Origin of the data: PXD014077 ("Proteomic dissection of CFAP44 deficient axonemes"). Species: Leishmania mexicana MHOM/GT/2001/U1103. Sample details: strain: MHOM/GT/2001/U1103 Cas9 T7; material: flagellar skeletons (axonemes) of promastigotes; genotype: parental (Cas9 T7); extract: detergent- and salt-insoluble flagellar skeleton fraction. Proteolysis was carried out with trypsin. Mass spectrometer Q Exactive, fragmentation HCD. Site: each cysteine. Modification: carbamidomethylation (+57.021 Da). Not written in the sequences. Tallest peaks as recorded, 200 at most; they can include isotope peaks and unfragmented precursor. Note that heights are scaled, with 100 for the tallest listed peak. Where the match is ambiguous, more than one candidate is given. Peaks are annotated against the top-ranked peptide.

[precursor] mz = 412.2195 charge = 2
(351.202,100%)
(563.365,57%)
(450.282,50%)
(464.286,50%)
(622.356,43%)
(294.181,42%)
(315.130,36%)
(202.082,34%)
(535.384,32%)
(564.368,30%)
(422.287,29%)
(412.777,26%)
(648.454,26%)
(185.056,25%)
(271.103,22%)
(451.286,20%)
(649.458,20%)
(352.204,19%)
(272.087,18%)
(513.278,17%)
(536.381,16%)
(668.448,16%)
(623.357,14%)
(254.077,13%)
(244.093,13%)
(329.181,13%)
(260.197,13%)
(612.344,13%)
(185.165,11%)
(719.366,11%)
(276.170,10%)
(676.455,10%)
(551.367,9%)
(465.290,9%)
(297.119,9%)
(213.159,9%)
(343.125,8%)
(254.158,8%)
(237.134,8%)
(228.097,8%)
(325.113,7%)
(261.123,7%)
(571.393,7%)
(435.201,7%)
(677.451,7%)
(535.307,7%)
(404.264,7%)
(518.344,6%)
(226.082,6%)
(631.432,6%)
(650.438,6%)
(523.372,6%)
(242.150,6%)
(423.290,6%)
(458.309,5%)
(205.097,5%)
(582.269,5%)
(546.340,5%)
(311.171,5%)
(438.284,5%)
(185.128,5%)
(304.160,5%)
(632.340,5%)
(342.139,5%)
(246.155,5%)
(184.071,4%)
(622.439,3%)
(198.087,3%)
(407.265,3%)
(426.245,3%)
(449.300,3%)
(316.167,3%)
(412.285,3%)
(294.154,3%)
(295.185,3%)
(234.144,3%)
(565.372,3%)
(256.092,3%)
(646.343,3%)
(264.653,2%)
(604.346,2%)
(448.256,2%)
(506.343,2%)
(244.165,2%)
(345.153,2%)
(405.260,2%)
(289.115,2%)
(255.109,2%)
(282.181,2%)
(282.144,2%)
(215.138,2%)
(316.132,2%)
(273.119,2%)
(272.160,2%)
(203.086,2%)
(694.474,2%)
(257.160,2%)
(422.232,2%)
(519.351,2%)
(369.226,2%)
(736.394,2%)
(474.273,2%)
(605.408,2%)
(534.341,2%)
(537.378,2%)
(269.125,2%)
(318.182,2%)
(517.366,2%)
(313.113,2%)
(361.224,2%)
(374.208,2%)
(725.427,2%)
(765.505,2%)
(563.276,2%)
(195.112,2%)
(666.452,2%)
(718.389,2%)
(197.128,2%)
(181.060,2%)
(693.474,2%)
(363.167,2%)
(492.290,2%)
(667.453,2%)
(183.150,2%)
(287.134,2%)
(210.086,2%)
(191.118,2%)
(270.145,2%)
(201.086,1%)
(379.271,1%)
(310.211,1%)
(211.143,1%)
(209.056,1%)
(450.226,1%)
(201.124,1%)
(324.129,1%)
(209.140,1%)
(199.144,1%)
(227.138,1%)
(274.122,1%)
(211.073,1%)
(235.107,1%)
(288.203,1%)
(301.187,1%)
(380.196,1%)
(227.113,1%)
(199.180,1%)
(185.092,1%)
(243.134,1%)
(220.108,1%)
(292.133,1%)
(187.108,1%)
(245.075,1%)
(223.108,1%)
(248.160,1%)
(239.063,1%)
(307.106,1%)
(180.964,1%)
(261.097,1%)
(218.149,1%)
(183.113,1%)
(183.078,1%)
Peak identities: y2 294.18; y3 351.20; y4 464.29; y6 622.36; y7 736.39; b2 202.08; b3 289.12; y2-H2O 276.17; y6-H2O 604.35; y7-H2O 718.39; y7-NH3 719.37; b2-H2O 184.07; b2-NH3 185.06; b3-H2O 271.10; b3-NH3 272.09; b4-H2O 342.14; b4-NH3 343.13; internal AIG 242.15; internal NSA-H2O 255.11; internal SAI 272.16; internal NSA 273.12; internal IGF 318.18; internal SAIG 329.18; b2 13C 203.09; y2 13C 295.19; y3 13C 352.20; y4 13C 465.29; y6 13C 623.36
Proposed peptide: SNSAIGFK
Conf.: secure, 99%
PTMs: none | Chemical formula: C36H58N10O12 | Monoisotopic mass: 822.4236 Da | Precursor mass error: +1.1 ppm | Intensity explained: 37% | Bond coverage: 6 of 7 | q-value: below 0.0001 | Protein match: Uncharacterized protein (LMXM_27_1220, E9AZ25) | Protein's organism: Leishmania mexicana | Neutral mass: 822.424 Da | Order not fixed by the main ion series: F7-K8